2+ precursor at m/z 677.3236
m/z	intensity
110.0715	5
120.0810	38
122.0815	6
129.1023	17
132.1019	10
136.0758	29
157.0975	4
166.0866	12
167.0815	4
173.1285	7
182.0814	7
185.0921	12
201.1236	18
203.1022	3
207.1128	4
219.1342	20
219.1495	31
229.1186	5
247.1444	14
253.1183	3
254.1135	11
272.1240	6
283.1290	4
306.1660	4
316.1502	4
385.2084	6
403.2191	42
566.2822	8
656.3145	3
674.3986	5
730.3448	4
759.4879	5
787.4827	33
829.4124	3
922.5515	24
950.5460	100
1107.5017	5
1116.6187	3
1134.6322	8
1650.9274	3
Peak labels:
166.0866  y1
253.1183  y2
730.3448  y6
829.4124  y7
1107.5017  y9
247.1444  b2
219.1495  a2
316.1502  int DVT
120.0810  imm. F
136.0758  imm. Y
Call: FVYDVTKM(ox)TSF
ID confidence: 0.99
Elemental formula: C63H92N12O19S
Residues the ladder does not order: F1-V2, Y3-D4, T6-T9

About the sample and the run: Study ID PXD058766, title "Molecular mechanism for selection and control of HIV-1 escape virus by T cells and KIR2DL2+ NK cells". Organisms in this study: Homo sapiens and Human immunodeficiency virus 1. The sample: strain: CD4.221-C*12:02; material: B lymphoblastoid cells; treatment: HIV-1 NL4-3 PolV472A infection; genotype: virus Pol V472A mutant; time: 3 days post infection; extract: HLA class I peptides (W6/32 immunoprecipitation); fraction: even fraction pool. Which protease was used? None; the peptides were measured undigested. The peptides were measured on Q Exactive HF.